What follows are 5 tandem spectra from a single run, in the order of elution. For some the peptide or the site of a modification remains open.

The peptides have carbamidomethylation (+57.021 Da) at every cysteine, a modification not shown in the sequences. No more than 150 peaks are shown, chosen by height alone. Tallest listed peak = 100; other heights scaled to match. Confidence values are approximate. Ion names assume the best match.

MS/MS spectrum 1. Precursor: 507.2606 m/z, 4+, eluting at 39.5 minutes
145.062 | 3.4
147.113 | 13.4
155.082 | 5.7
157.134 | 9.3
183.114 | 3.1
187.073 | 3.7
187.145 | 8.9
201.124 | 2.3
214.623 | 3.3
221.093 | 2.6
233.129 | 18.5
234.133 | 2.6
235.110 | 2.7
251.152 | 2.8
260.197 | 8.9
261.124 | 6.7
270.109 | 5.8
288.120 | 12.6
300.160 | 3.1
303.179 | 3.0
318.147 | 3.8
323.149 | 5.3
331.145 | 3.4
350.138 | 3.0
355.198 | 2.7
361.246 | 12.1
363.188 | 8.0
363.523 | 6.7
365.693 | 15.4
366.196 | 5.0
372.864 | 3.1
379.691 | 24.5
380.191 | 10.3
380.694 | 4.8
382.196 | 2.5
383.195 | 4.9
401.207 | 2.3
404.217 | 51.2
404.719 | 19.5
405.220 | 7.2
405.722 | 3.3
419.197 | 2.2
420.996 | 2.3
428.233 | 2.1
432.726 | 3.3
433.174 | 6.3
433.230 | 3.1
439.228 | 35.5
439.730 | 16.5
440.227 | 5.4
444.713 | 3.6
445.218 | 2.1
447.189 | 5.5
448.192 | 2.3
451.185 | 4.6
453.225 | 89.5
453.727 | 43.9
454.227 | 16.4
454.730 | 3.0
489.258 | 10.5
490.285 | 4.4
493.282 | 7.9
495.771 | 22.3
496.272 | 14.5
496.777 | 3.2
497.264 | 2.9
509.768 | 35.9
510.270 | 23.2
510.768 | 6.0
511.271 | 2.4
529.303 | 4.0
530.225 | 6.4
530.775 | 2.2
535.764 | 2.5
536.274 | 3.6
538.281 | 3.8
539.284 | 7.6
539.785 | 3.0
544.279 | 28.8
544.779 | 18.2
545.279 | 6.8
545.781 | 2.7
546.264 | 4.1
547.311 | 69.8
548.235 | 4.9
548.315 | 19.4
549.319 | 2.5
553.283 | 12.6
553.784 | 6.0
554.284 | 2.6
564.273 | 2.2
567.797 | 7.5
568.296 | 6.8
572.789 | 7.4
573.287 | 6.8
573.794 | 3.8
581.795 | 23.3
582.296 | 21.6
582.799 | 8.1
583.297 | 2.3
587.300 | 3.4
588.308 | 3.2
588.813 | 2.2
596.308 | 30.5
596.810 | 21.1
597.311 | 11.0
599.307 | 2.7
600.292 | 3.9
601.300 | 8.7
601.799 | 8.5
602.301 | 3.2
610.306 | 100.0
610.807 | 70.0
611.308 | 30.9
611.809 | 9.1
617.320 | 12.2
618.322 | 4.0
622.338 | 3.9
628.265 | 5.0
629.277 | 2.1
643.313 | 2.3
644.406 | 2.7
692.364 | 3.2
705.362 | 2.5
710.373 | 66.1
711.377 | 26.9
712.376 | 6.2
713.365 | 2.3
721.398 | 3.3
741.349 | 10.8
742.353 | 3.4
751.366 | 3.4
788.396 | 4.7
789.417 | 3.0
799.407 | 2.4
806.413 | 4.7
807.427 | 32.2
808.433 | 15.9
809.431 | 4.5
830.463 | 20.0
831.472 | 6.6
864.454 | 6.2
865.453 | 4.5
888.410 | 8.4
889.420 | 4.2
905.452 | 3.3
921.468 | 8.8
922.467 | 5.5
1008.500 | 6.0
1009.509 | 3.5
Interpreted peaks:
147.113  y1 +K
260.197  y2 +I
361.246  y3 +T
490.285  y4 +E
547.311  y5 +G
710.373  y6 +Y
807.427  y7 +P
404.217  y7(2+)
864.454  y8 +G
432.726  y8(2+)
921.468  y9 +G
1008.500  y10 +S
428.233  b3 +RRD
214.623  b3(2+)
323.149  b5(2+) +CG
379.691  b6(2+) +L
905.452  b7 +F
453.225  b7(2+)
509.768  b8(2+) +L
553.283  b9(2+) +S
581.795  b10(2+) +G
610.306  b11(2+) +G
529.303  y5-H2O
692.364  y6-H2O
789.417  y7-H2O
628.265  b5-NH3
741.349  b6-NH3
888.410  b7-NH3
444.713  b7-NH3(2+)
544.279  b9-H2O(2+)
572.789  b10-H2O(2+)
601.300  b11-H2O(2+)
145.062  SG internal
155.082  GP internal
183.114  LS-H2O internal
187.073  GE internal
201.124  LS internal
221.093  YG internal
233.129  PY-CO internal
261.124  PY internal
270.109  GET-H2O internal
288.120  GET internal
318.147  GPY internal
331.145  CGL internal
350.138  YGE internal
401.207  GETI internal
447.189  PYGE internal
451.185  YGET internal
548.235  PYGET internal
234.133  PY-CO internal iso1
380.191  b6(2+) iso1
380.694  b6(2+) iso2
404.719  y7(2+) iso1
405.220  y7(2+) iso2
405.722  y7(2+) iso3
433.230  y8(2+) iso1
445.218  b7-NH3(2+) iso1
448.192  PYGE internal iso1
453.727  b7(2+) iso1
454.227  b7(2+) iso2
454.730  b7(2+) iso3
510.270  b8(2+) iso1
510.768  b8(2+) iso2
511.271  b8(2+) iso3
544.779  b9-H2O(2+) iso1
545.279  b9-H2O(2+) iso2
545.781  b9-H2O(2+) iso3
548.315  y5 iso1
549.319  y5 iso2
553.784  b9(2+) iso1
554.284  b9(2+) iso2
573.287  b10-H2O(2+) iso1
573.794  b10-H2O(2+) iso2
582.296  b10(2+) iso1
582.799  b10(2+) iso2
583.297  b10(2+) iso3
601.799  b11-H2O(2+) iso1
602.301  b11-H2O(2+) iso2
610.807  b11(2+) iso1
611.308  b11(2+) iso2
611.809  b11(2+) iso3
711.377  y6 iso1
712.376  y6 iso2
742.353  b6-NH3 iso1
808.433  y7 iso1
809.431  y7 iso2
865.453  y8 iso1
889.420  b7-NH3 iso1
922.467  y9 iso1
1009.509  y10 iso1
Suggested sequence: RRDCGLFLSGGPYGETIK
Assignment confidence: high, 99%
Elemental formula: C88H140N26O27S | Bonds covered: 14 of 17 | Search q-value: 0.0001

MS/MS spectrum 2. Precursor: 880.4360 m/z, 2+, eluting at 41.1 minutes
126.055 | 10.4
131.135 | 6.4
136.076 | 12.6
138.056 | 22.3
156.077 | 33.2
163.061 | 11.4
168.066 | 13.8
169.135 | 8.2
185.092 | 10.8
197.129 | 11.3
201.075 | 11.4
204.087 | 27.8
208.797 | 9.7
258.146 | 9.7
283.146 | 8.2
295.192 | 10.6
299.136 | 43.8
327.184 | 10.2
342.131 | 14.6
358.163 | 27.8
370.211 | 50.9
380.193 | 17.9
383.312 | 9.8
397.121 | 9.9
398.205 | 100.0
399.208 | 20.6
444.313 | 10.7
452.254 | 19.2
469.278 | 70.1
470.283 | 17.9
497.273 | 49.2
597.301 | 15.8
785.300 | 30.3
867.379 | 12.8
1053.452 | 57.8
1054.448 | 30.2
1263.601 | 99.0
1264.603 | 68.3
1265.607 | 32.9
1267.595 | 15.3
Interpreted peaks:
1263.601  y11
497.273  b4
469.278  a4
470.283  a4 iso1
1264.603  y11 iso1
1265.607  y11 iso2
Suggested sequence: (-17.03)-QKKETDNM(+15.99)SPLSQVR
Assignment confidence: low, 60%

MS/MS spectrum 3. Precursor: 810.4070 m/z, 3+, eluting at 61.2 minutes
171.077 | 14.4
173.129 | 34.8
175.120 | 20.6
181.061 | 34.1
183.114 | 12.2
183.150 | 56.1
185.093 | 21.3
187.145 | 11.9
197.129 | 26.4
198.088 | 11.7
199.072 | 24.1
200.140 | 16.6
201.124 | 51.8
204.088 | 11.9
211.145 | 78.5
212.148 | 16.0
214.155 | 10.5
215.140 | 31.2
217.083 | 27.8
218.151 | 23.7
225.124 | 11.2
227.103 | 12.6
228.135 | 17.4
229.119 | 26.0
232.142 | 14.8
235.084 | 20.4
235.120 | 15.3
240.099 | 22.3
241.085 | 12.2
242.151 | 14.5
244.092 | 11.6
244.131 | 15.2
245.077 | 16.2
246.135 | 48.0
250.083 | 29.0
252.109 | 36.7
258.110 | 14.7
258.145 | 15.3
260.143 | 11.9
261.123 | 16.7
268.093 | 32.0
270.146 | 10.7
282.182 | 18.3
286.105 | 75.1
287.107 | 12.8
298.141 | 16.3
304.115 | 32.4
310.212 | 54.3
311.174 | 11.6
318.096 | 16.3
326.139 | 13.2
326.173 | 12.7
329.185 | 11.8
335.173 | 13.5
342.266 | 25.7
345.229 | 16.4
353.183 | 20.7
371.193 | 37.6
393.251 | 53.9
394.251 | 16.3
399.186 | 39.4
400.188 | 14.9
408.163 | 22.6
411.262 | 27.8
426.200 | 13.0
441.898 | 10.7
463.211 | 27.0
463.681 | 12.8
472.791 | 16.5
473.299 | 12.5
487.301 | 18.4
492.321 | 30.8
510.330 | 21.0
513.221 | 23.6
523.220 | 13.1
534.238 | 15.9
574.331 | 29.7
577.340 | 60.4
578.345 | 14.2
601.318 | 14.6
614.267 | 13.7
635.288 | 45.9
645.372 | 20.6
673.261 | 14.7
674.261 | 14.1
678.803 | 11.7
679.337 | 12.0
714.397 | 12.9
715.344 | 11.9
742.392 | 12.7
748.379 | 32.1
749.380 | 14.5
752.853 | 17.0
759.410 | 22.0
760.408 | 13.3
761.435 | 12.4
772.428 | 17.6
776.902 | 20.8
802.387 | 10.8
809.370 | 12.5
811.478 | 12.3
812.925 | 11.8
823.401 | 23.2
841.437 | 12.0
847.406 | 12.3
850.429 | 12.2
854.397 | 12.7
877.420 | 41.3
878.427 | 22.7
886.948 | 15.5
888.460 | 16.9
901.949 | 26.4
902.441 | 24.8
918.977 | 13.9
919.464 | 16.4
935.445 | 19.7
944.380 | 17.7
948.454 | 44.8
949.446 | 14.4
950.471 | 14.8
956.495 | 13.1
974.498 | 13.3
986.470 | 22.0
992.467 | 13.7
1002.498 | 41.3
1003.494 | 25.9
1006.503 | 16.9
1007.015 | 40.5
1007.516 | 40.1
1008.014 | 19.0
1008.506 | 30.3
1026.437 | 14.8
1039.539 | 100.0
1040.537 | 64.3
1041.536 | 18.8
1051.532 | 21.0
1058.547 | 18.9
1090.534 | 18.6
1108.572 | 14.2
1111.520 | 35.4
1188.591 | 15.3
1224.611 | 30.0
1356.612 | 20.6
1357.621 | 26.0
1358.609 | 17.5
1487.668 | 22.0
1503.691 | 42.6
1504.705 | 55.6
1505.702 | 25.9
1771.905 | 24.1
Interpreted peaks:
218.151  y2 +AK
577.340  y5 +PYV
714.397  y6 +H
1039.539  y9 +PNN
1356.612  y12 +DSD
1503.691  y13 +F
901.949  y16(2+) +VTV
1007.015  y18(2+) +PL
217.083  b2 +ES
304.115  b3 +S
200.140  y2-H2O
201.124  y2-NH3
199.072  b2-H2O
286.105  b3-H2O
399.186  b4-H2O
310.212  PLV internal
318.096  DSD internal
411.262  SIPL internal
510.330  PLVTV internal
287.107  b3-H2O iso1
400.188  b4-H2O iso1
578.345  y5 iso1
1007.516  y18(2+) iso1
1008.014  y18(2+) iso2
1040.537  y9 iso1
1041.536  y9 iso2
1357.621  y12 iso1
1504.705  y13 iso1
1505.702  y13 iso2
Suggested sequence: ESSIPLVTVFDSDPNNHPYVAK
Assignment confidence: fairly high, 90%
Elemental formula: C109H165N27O36 | Bonds covered: 10 of 21 | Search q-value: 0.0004
Probable co-eluting peptide: NHFNCSTTTPYM(+15.99)PHLSLLYAELTEEEK (4+), giving b2 252.109, b4 513.221, y5 635.288, y6 748.379, y7 877.420, y8 948.454, y9 1111.520, y10 1224.611

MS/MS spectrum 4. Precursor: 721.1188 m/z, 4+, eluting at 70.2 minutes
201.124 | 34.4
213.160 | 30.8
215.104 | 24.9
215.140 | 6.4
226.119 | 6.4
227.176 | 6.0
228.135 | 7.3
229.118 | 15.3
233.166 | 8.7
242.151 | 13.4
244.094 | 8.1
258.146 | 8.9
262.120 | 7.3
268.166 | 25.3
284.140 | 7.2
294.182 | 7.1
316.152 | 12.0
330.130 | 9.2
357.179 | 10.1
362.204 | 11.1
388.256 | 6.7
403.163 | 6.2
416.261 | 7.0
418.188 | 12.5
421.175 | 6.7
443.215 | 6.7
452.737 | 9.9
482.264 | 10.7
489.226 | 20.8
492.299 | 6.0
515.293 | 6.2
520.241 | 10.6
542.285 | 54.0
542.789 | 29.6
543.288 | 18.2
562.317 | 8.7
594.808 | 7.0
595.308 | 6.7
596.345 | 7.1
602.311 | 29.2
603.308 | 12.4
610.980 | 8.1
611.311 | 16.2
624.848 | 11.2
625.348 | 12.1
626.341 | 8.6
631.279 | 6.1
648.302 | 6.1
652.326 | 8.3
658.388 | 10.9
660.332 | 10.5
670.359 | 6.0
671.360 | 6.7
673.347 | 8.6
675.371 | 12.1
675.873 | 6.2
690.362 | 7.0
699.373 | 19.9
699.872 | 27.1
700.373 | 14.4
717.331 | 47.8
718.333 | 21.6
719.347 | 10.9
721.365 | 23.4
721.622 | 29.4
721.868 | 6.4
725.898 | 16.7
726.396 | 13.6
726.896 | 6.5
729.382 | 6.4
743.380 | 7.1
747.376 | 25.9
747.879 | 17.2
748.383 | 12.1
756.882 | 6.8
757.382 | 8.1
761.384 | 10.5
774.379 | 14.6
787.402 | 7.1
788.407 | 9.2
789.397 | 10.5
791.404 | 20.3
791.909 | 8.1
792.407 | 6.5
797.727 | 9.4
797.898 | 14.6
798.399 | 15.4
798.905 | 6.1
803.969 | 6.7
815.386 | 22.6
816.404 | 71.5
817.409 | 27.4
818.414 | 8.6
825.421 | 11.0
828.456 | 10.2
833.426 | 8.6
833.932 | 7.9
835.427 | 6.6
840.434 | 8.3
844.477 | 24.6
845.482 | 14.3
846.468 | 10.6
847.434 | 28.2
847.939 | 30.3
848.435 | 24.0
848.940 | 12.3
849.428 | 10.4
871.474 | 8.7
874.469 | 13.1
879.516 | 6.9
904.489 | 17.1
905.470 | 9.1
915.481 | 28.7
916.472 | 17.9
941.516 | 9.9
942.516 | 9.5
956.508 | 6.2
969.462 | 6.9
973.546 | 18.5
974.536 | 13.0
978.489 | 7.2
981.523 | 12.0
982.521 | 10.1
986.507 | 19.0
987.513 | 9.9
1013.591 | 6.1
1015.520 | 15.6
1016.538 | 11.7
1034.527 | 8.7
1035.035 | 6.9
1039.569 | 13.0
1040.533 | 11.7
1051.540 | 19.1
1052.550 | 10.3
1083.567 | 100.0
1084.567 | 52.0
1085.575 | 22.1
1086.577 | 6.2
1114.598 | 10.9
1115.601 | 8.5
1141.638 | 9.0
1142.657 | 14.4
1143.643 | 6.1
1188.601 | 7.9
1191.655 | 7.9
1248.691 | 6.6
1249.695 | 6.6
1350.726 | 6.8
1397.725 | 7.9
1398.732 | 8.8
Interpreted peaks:
362.204  y3 +SQK
562.317  y5 +SI
791.404  y7 +ND
904.489  y8 +I
1051.540  y9 +F
1188.601  y10 +H
594.808  y10(2+)
452.737  b7(2+)
747.376  b12(2+)
797.898  b13(2+) +T
847.434  b14(2+) +V
610.980  b15(3+) +H
258.146  y2-NH3
660.332  y6-NH3
774.379  y7-NH3
1034.527  y9-NH3
743.380  y13-H2O(2+)
789.397  b13-NH3(2+)
595.308  y10(2+) iso1
611.311  b15(3+) iso1
747.879  b12(2+) iso1
748.383  b12(2+) iso2
792.407  y7 iso1
798.399  b13(2+) iso1
798.905  b13(2+) iso2
847.939  b14(2+) iso1
848.435  b14(2+) iso2
848.940  b14(2+) iso3
1052.550  y9 iso1
Suggested sequence: RYADRLEPYITDTVHFINDSISQK
Assignment confidence: fairly high, 90%
Elemental formula: C128H197N35O41 | Bonds covered: 9 of 23 | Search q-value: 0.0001

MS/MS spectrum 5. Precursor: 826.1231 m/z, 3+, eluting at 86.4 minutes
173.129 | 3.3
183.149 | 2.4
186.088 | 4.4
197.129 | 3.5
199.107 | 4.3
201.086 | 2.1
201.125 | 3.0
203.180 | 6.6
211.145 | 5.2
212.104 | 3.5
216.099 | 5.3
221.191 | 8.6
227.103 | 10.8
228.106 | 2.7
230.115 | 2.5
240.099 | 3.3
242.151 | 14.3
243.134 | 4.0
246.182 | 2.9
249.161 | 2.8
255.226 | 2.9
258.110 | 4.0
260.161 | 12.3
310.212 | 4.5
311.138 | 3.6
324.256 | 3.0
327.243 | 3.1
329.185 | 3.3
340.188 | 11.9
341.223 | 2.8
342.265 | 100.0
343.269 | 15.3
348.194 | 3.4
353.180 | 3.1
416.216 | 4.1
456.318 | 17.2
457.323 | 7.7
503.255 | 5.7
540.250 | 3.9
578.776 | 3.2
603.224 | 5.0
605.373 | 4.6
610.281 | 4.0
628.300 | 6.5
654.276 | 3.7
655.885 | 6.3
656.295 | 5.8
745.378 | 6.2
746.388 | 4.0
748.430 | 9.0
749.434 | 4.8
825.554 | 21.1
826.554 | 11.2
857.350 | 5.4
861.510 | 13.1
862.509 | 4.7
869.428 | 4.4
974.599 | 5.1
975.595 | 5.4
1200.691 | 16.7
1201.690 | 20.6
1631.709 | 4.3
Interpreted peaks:
246.182  y2 +VK
456.318  y4 +PL
748.430  y6 +YE
861.510  y7 +I
974.599  y8 +I
1200.691  y10 +PE
242.151  b3 +GAI
457.323  y4 iso1
749.434  y6 iso1
862.509  y7 iso1
975.595  y8 iso1
1201.690  y10 iso1
Suggested sequence: GAIIDSGTTLAYLPEIIYEPLVK
Assignment confidence: fairly high, 90%
Elemental formula: C116H186N24O35 | Bonds covered: 7 of 22 | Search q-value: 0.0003

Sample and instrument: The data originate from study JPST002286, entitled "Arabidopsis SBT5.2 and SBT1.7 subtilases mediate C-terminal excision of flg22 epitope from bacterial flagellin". The study sought Arabidopsis apoplastic proteases that cleave bacterial flagellin at the C-terminus of the flg22 epitope. Proteins secreted into submerged culture medium were separated by native two-dimensional electrophoresis, active gel pieces were found with a fluorescence-quenching substrate and identified by in-gel digestion proteomics. Flagellin digests made with medium from wild-type and subtilase mutant plants were compared, and the leaf apoplast proteome was compared with the submerged culture medium proteome. Sample conditions: organism: Arabidopsis thaliana; strain: Columbia; material: submerged culture medium; genotype: wild type; medium: B5 liquid medium with 1% sucrose; extract: Lys-C/trypsin digest. The protease used was trypsin. The mass spectrometer used was Q Exactive, with HCD as the fragmentation method.